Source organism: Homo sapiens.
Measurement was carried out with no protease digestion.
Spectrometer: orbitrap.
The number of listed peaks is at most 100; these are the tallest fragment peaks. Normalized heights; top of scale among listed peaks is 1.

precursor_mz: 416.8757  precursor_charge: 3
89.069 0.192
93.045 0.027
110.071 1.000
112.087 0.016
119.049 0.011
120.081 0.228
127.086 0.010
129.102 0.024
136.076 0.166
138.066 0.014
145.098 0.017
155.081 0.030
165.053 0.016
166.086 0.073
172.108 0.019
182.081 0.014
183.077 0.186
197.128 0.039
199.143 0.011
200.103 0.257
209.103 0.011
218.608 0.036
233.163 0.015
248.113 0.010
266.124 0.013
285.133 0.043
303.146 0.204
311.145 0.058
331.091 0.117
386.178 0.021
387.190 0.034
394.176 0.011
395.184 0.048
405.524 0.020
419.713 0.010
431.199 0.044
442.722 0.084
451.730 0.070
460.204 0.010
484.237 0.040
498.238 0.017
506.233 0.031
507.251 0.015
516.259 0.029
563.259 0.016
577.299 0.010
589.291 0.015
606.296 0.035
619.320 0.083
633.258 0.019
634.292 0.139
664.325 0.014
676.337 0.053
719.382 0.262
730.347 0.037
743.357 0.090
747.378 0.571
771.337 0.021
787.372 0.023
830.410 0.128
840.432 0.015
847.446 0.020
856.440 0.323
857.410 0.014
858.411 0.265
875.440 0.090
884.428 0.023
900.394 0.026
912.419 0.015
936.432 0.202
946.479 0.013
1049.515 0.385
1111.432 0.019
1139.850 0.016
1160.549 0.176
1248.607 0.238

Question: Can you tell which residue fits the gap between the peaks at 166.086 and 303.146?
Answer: With a residue mass of 137.059, histidine (H) matches the gap of 137.060.

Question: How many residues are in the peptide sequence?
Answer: The peptide is 11 residues long.

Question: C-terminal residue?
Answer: Phenylalanine [F].

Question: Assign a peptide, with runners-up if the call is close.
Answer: AQIFRSDGAHF
Assignment confidence: confident

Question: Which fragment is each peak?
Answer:
110.071,H immonium
112.087,R-NH3 immonium
120.081,F immonium
166.086,y1
172.108,a2
183.077,b2-NH3
200.103,b2
209.103,int AH
266.124,int GAH
285.133,y2-H2O
303.146,y2
386.178,y7-H2O 2+
395.184,y7 2+
431.199,y4
460.204,y8-NH3 2+
506.233,int FRSD
516.259,y9-H2O 2+
589.291,y10 2+
633.258,y6
847.446,a8
858.411,b8-NH3
875.440,b8
936.432,y8
946.479,b9
1049.515,y9
1160.549,y10-NH3
1248.607,p